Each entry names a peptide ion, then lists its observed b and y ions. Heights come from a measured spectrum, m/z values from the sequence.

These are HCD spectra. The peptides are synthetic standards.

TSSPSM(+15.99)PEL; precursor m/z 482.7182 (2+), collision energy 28
132.10	100	y1
189.09	29	b2
358.20	74	y3
607.24	19	b6
776.35	16	y7

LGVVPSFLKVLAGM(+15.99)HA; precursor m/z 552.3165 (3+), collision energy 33
171.11	15	b2
227.11	15	y2
270.18	41	b3
308.15	1	y6++
369.25	4	b4
374.15	2	y3
421.73	2	y8++
431.17	8	y4
478.27	1	y9++
502.21	12	y5
551.81	5	y10++
553.33	1	b6
595.32	7	y11++
615.29	13	y6
643.85	100	y12++
693.38	23	y13++
700.40	1	b7
714.36	11	y7
742.92	3	y14++
771.43	15	y15++
813.49	1	b8
842.46	9	y8
941.58	1	b9
955.54	5	y9
1040.65	1	b10
1102.61	2	y10
1189.64	2	y11
1286.69	7	y12

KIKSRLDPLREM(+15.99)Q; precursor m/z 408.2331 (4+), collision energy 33
147.08	72	y1
242.19	11	b2
281.18	18	b7+++
403.26	47	b10+++
421.27	100	b7++
446.27	48	b11+++
469.79	30	b8++
495.29	33	b12+++

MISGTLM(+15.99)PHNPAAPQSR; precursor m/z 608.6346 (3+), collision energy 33
175.12	5	y1
245.13	26	b2
262.15	1	y2
332.16	5	b3
487.26	37	y4
489.25	13	y9++
537.78	34	y10++
558.30	13	y5
611.29	11	y11++
629.34	6	y6
667.84	5	y12++
718.36	6	y13++
726.39	100	y7
746.87	11	y14++
781.88	10	b15++
790.39	73	y15++
840.43	37	y8
846.93	7	y16++
977.49	7	y9
1074.54	71	y10
1221.58	4	y11

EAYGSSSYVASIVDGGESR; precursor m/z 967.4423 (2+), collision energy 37
175.12	12	y1
201.09	13	b2
262.15	23	y2
364.15	3	b3
448.22	2	y4
505.24	100	y5
620.26	13	y6
719.33	20	y7
832.42	15	y8
919.45	34	y9
990.49	57	y10
1089.55	35	y11
1252.62	15	y12
1339.65	16	y13
1426.68	16	y14
1513.71	8	y15
1570.73	10	y16

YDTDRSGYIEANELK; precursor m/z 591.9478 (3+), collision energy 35
147.11	96	y1
260.20	69	y2
279.10	32	b2
389.24	19	y3
503.28	12	y4
574.32	53	y5
640.34	10	y11++
703.36	100	y6
748.37	94	y13++
795.33	46	b7
805.89	66	y14++
816.45	18	y7
958.39	99	b8

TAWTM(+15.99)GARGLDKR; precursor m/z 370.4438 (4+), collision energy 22
173.09	44	b2
175.12	14	y1
303.21	57	y2
340.52	3	y9+++
374.20	34	y10+++
436.23	90	y11+++
436.76	32	y8++
459.91	10	y12+++
510.27	43	y9++
560.80	100	y10++
653.84	4	y11++

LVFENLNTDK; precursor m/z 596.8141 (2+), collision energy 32
147.11	3	y1
213.16	39	b2
262.14	4	y2
360.23	2	b3
363.19	8	y3
477.23	17	y4
489.27	1	b4
490.74	7	y8++
540.27	1	y9++
590.31	10	y5
603.31	1	b5
704.36	32	y6
833.40	28	y7
980.47	100	y8
1079.54	10	y9

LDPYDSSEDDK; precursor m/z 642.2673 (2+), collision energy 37
147.11	26	y1
229.12	15	b2
262.14	55	y2
377.17	31	y3
506.21	15	y4
528.21	31	y9++
593.24	23	y5
680.27	59	y6
795.30	96	y7
958.36	100	y8
1055.42	30	y9

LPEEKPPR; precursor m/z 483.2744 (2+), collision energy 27
175.12	1	y1
211.14	5	b2
249.16	1	y4++
272.17	1	y2
313.68	1	y5++
340.19	3	b3
369.22	12	y3
378.21	4	y6++
426.73	100	y7++
469.23	4	b4
497.32	6	y4
597.32	4	b5
626.36	8	y5
755.40	12	y6
852.46	6	y7

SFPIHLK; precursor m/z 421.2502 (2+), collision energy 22
147.11	1	y1
235.11	26	b2
260.20	1	y2
304.20	68	y5++
332.16	1	b3
348.20	2	b6++
377.73	4	y6++
397.26	3	y3
445.24	1	b4
510.34	2	y4
582.30	1	b5
607.39	100	y5
695.39	1	b6
754.46	1	y6

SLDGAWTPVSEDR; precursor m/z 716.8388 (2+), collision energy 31
175.12	35	y1
201.12	53	b2
290.15	11	y2
316.15	11	b3
373.17	8	b4
419.19	4	y3
444.21	7	b5
506.22	13	y4
630.29	4	b6
702.34	100	y6
731.34	6	b7
803.39	64	y7
989.47	69	y8
1060.51	11	y9
1117.53	23	y10
1232.55	25	y11